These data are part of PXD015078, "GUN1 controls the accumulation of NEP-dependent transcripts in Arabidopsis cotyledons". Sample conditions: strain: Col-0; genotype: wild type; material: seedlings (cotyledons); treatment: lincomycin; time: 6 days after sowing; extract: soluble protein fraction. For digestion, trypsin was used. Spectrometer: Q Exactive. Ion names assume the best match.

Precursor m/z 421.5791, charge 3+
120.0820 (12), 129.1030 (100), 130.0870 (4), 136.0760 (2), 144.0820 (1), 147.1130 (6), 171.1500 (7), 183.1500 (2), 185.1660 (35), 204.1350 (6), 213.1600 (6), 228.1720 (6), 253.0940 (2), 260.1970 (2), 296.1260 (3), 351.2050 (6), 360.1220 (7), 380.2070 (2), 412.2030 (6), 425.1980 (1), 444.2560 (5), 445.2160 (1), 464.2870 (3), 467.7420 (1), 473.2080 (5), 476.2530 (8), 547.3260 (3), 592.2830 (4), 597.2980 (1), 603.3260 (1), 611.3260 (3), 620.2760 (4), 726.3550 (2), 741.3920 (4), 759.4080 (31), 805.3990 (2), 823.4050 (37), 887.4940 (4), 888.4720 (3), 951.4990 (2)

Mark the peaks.
147.11 y1 +K; 204.14 y2 +G; 351.21 y3 +F; 464.29 y4 +L; 611.33 y5 +M[Oxidation]; 726.36 y6 +D; 823.41 y7 +P; 412.20 y7++; 951.50 y8 +K; 476.25 y8++; 213.16 b2 +LV; 129.10 y1-H2O; 130.09 y1-NH3; 547.33 y5-CH4SO; 759.41 y7-CH4SO; 805.40 y7-H2O; 380.21 y7-CH4SO++; 444.26 y8-CH4SO++; 467.74 y8-NH3++; 185.17 a2; 228.17 int VK; 360.12 int PDM[Oxidation]; 473.21 int PDM[Oxidation]L; 620.28 int PDM[Oxidation]LF; 120.08 imm. F

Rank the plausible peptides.
LVVKPDM[Oxidation]LFGK
Conf.: secure, 99%
Could also be: none close

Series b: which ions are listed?
b2.

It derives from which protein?
ATP-citrate synthase alpha chain protein 1 (ACLA-1, Q9SGY2), residues 55 to 65 (shared; other genes: 7).

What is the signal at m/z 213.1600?
m/z 213.1600 is assigned as b2, that is, the first 2 residues (LV), charge 1+.